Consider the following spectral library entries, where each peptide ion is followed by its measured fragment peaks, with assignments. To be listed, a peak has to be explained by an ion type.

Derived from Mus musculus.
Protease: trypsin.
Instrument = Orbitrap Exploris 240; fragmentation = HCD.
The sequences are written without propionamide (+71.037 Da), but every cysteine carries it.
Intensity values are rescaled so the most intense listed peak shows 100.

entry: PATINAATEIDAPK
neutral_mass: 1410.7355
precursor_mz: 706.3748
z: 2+
                  MZ    RelativeIntensity                  Ion
--------------------------------------------------------------
             147.113                   12                   y1
             169.097                   66                   b2
             187.145                   21       internal TI-CO
             197.129                    7      internal TI-H2O
             215.139                    7          internal TI
             226.154                    7               y2-H2O
             244.166                   53                   y2
             252.135                   25               b3-H2O
             270.145                   75                   b3
             315.203                   26                   y3
             329.185                    6         internal TIN
             355.234                   20                   a4
             365.219                   20               b4-H2O
             383.230                   13                   b4
             430.229                   12                   y4
             480.247                   15               b5-NH3
             543.313                   13                   y5
             568.309                   11                   b6
             672.352                   13                   y6
             697.372                   29      precursor-H2O++
             697.860                   15      precursor-NH3++
             773.399                   22                   y7
             844.441                   59                   y8
             851.425                    6               b9-H2O
             915.472                   52                   y9
            1012.501                   10              y10-NH3
            1029.519                  100                  y10
            1097.547                    7                  b11
            1142.611                   37                  y11
            1243.651                   47                  y12
            1314.681                   25                  y13
Estimated confidence: 0.99